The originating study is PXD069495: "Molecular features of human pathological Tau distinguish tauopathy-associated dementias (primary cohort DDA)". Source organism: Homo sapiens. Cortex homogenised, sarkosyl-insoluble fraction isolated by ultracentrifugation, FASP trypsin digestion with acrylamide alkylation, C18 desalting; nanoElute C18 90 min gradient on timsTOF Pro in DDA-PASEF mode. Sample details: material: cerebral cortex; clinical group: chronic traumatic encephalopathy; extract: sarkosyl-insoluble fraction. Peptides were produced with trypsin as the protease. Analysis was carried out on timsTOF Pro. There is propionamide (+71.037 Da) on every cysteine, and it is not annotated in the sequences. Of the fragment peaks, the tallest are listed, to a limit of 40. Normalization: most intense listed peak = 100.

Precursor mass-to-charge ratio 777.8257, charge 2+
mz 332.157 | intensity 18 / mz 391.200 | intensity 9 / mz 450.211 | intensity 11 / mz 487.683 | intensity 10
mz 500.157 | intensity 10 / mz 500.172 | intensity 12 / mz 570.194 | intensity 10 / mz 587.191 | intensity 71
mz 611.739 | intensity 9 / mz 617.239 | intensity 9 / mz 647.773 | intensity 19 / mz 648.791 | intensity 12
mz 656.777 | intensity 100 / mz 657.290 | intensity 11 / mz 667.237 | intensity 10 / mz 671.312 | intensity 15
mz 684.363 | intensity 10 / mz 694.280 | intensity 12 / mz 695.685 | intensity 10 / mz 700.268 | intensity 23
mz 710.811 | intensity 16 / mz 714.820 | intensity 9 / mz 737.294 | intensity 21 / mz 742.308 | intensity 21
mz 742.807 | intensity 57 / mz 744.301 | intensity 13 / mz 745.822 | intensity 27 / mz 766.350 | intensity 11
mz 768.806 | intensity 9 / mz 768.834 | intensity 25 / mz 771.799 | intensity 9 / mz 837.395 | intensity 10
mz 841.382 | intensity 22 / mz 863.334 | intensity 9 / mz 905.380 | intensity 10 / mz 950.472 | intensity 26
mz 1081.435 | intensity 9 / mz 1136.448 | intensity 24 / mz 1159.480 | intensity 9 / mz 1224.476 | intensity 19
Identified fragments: 332.157 [b3], 671.312 [y5], 737.294 [b7], 742.308 [y12^2], 745.822 [parent-CH4SO^2], 768.806 [parent-H2O^2], 841.382 [y7-CH4SO], 905.380 [y7], 1136.448 [y9], 1159.480 [y10-CH4SO]
Peptide call: APYSGCSM[Oxidation]GEYFR
Probability correct: 99%
Theoretical neutral mass: 1553.6279 Da; Precursor mass error: +5.8 ppm; Backbone bonds with an ion: 6 of 12; Protein: ATP synthase F(1) complex subunit alpha, mitochondrial (ATP5F1A, P25705); Residues: 289-301; Measured neutral mass: 1553.637 Da; Cleavage: one end was not made by the enzyme